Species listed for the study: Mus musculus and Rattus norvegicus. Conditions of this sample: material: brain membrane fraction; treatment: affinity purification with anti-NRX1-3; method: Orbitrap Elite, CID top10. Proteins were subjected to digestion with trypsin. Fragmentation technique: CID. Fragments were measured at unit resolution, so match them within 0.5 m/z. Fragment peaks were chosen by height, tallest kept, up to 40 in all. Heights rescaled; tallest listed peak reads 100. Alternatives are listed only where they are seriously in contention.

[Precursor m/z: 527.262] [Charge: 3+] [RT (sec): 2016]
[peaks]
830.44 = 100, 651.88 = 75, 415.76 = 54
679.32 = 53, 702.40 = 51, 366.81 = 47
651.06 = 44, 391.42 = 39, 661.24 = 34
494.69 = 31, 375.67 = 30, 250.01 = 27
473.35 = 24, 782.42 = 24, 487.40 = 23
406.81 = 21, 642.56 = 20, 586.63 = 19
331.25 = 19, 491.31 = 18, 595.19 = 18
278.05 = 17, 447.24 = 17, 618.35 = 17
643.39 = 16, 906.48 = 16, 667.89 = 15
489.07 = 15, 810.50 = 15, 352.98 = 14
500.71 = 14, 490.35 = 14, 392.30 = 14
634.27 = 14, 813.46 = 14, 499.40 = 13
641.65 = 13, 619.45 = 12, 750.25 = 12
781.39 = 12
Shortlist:
#1 NYISNSAQS(fo)NGAVVK 85%
#2 none of these 15%
Modifications: formylation on S9 | Calculated monoisotopic mass: 1578.7638 Da | Intensity explained: 53% | Order not fixed by the main ion series: N1-Y2, S4-N5, S9-N10, G11-A12, V14-K15
Assignments: b_2 (278.05), b_7-H2O++ (366.81), b_7++ (375.67), y_8++ (415.76), y_5 (473.35), y_10++ (494.69), y_12++ (595.19), b_12++ (618.35), y_13++ (651.88), b_13++ (667.89), b_6 (679.32), y_7 (702.40), b_7 (750.25), y_8-NH3 (813.46), y_8 (830.44)